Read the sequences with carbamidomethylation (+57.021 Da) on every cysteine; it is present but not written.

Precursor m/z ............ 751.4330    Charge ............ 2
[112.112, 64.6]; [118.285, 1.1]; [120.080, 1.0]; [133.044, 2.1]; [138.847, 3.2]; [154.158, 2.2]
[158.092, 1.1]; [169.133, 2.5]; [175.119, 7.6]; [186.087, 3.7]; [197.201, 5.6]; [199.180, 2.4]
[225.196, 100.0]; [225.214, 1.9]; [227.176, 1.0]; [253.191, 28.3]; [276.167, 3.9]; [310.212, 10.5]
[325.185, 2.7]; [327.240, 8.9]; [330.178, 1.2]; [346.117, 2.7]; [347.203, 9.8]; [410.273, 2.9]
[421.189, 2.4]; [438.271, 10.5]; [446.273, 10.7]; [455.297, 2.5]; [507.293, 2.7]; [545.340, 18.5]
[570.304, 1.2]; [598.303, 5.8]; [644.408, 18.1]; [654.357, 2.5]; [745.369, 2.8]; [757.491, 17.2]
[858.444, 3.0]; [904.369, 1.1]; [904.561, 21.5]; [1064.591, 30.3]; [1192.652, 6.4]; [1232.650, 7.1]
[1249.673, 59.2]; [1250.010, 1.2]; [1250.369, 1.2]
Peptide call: [+26.0157]-LLGQCFLVVVATR (leaning)
Labelled peaks: {"y1": 175.119, "y2": 276.167, "y3": 347.203, "y4": 446.273, "y5": 545.340, "y6": 644.408, "y7": 757.491, "y8": 904.561, "y9": 1064.591, "y10": 1192.652, "y11": 1249.673, "b2": 253.191, "b3": 310.212, "b4": 438.271, "b5": 598.303, "b6": 745.369, "y1-NH3": 158.092, "y3-NH3": 330.178, "y11-NH3": 1232.650, "a1": 112.112, "a2": 225.196, "a4": 410.273, "a5": 570.304, "GQ internal": 186.087, "GQC internal": 346.117, "CFL internal": 421.189, "immonium F": 120.080, "immonium C(cam)": 133.044}

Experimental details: The sample comes from Taeniopygia guttata. Sample conditions: run type: fraction series; extract: RIPA buffer protein extract, SDS-PAGE in-gel tryptic digest. Digested with trypsin. Instrument = Q Exactive; fragmentation = HCD.